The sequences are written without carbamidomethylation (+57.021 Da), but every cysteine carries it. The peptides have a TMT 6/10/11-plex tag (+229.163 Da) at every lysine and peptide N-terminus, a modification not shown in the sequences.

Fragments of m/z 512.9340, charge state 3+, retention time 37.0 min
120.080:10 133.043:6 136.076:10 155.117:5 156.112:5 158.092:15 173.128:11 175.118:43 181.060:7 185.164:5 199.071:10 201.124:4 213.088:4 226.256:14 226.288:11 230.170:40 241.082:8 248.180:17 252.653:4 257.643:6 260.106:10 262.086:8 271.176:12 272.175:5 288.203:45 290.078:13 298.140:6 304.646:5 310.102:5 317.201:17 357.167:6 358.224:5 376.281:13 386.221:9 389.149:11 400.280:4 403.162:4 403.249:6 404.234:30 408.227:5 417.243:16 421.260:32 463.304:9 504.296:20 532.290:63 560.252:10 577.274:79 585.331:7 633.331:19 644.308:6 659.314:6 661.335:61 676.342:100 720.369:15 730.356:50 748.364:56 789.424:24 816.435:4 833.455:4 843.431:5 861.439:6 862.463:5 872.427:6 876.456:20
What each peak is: 175.118 is y1 | 288.203 is y2 | 417.243 is y3 | 577.274 is y4 | 676.342 is y5 | 789.424 is y6 | 876.456 is y7 | 317.201 is b1 | 404.234 is b2 | 532.290 is b3 | 661.335 is b4 | 748.364 is b5 | 861.439 is b6 | 158.092 is y1-NH3 | 271.176 is y2-NH3 | 560.252 is y4-NH3 | 659.314 is y5-NH3 | 386.221 is b2-H2O | 644.308 is b4-NH3 | 730.356 is b5-H2O | 843.431 is b6-H2O | 504.296 is a3 | 720.369 is a5 | 833.455 is a6 | 173.128 is int SI-CO | 201.124 is int SI | 260.106 is int VC | 262.086 is int CE-CO | 290.078 is int CE | 389.149 is int VCE | 403.162 is int CEL | 133.043 is imm C(cam) | 230.170 is tag ion
Putative peptide: SSQESIVCELR
ID confidence: confident
Mods: only the fixed ones; Precursor mass error: -1.0 ppm; Backbone bonds with an ion: 10 of 10; Protein match: CDKN2A-interacting protein (CDKN2AIP, Q9NXV6); Protein positions: 496-506; Protein's organism: Homo sapiens; Neutral mass: 1535.780 Da; Stretches of unproven order: none

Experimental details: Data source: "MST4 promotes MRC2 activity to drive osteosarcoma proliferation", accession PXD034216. The material is from Homo sapiens. The sample: strain: SaOS-2; material: osteosarcoma cells; tmt mix: MST4 overexpression and empty vector control, three replicates each. Proteolytic enzyme: trypsin. Instrument and fragmentation method: Orbitrap Fusion, HCD.